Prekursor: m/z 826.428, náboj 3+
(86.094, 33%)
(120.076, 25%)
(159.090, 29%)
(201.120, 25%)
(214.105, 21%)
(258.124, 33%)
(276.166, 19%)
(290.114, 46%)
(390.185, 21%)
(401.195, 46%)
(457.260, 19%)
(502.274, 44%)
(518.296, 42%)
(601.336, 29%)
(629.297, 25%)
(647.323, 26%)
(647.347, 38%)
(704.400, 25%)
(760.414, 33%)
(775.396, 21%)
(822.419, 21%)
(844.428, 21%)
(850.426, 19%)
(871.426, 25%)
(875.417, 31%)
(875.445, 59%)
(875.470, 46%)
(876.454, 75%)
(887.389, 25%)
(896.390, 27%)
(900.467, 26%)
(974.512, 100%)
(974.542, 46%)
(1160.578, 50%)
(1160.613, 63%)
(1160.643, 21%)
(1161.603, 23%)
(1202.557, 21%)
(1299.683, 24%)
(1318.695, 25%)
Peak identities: y8 at 974.512, y7 at 875.445, y9 at 1160.578, b3 at 290.114, b5 at 502.274, y4 at 518.296, y5 at 647.347, imm L/I at 86.094, int AW at 258.124, y6 at 760.414, imm W at 159.090, b6 at 601.336, b14-H2O at 1299.683, b9 at 844.428, y2 at 276.166
Candidates, best first:
1) TGMVLVGGEITTSAWVDIEEITR	high, 99%
PTMs: none; Cleavages seen: 11 of 22; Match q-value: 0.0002; Organism: Escherichia coli; Neutral mass: 2476.262 Da

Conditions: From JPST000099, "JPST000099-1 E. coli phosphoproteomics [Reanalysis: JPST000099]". The sample under study is from Escherichia coli. Recorded for this sample: extract: phosphopeptide enrichment. The proteins had been digested by trypsin. Instrument used: TripleTOF 5600.